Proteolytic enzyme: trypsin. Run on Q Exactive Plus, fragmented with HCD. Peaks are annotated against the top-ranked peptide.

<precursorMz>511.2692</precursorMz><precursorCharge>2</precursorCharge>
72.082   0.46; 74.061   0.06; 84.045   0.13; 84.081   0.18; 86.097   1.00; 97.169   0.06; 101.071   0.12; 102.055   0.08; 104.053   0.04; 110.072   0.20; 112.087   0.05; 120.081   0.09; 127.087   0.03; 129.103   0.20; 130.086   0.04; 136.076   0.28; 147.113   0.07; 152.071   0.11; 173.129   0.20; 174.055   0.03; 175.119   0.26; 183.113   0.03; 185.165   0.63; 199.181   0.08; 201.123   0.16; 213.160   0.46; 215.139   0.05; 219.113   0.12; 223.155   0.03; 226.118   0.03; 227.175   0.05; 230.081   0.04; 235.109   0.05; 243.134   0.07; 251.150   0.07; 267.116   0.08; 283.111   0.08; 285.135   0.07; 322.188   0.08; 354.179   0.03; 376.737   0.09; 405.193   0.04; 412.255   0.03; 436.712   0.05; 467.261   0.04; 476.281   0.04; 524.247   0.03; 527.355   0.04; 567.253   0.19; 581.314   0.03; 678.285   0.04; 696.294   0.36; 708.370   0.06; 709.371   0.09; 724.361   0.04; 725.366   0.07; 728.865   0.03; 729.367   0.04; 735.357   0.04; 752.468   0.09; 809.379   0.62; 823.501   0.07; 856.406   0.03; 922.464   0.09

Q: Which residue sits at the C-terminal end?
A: Arginine, written R.

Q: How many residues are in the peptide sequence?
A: Length: 8 residues.

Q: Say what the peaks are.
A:
175.119: y1
567.253: y4
696.294: y5
809.379: y6
405.193: y6++
922.464: y7
213.160: b2
678.285: y5-H2O
185.165: a2
199.181: int LI-CO
215.139: int IE-CO
227.175: int LI
243.134: int IE
72.082: imm V
84.045: imm E-H2O
86.097: imm L/I
102.055: imm E
112.087: imm R-NH3
136.076: imm Y

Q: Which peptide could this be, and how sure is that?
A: VLIENYDR (prob. 99%)

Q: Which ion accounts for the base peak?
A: Ion imm L/I is the peak at m/z 86.097: the immonium ion of leucine or isoleucine.

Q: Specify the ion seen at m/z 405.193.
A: The identity of the m/z 405.193 peak is y6++: the last 6 residues (IENYDR), charge 2+.

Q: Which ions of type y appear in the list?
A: y1, y4, y5, y6 and y7.

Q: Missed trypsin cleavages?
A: The peptide contains none.